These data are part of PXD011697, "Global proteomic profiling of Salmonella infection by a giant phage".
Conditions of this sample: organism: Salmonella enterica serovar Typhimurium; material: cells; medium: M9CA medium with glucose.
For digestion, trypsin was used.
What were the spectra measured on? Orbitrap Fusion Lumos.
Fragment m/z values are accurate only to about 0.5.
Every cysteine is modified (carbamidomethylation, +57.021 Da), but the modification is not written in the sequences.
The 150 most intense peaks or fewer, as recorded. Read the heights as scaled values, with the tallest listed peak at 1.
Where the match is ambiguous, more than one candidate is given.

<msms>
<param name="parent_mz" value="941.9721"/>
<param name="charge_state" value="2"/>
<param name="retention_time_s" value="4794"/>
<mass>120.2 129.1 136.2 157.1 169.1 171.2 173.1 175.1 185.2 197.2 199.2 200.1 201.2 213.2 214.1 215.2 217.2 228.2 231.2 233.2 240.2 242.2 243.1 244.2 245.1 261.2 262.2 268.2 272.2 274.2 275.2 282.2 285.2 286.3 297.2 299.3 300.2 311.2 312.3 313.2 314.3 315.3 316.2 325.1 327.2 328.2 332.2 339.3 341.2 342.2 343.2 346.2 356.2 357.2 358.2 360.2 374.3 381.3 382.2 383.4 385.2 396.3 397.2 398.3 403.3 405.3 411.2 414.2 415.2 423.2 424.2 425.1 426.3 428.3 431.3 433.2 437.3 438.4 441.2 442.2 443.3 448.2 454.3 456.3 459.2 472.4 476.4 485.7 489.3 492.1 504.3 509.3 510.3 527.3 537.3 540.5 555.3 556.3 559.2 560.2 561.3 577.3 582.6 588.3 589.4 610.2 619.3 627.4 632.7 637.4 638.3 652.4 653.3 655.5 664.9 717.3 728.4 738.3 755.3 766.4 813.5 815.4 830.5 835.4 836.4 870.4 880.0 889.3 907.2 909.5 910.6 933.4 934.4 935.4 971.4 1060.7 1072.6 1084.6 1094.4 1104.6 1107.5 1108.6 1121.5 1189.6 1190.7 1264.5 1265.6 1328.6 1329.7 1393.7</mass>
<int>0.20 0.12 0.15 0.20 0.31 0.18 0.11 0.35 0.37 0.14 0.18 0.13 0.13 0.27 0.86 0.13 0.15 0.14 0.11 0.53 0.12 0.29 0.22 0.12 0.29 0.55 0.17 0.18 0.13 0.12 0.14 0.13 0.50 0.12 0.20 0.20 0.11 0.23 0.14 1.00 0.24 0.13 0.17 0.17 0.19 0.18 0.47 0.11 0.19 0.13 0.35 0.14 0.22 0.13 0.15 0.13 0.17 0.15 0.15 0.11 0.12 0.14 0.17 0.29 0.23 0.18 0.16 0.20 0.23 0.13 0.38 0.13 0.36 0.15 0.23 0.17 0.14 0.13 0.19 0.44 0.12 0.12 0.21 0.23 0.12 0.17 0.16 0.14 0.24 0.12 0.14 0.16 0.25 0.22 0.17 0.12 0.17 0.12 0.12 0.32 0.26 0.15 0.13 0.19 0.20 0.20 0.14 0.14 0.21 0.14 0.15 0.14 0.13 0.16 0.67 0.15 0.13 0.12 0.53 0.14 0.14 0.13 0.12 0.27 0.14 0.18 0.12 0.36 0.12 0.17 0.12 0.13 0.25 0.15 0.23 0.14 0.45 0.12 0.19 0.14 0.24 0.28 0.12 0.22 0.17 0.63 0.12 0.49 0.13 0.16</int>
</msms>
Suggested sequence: GGVVIEPM[+15.9949]LTDQW[+3.9949]YVR
Est. probability: 0.70
Precursor neutral mass: 1881.930 Da
Labelled peaks:
136.2: imm Y
157.1: y1-H2O
175.1: y1
214.1: b3
274.2: y2
285.2: a4
313.2: b4
426.3: b5
437.3: y3
527.3: a6
537.3: b6-H2O
555.3: b6
627.4: y4
652.4: b7
664.9: y10²⁺
755.3: y5
870.4: y6
971.4: y7
1084.6: y8
1328.6: y10
1329.7: y10 iso1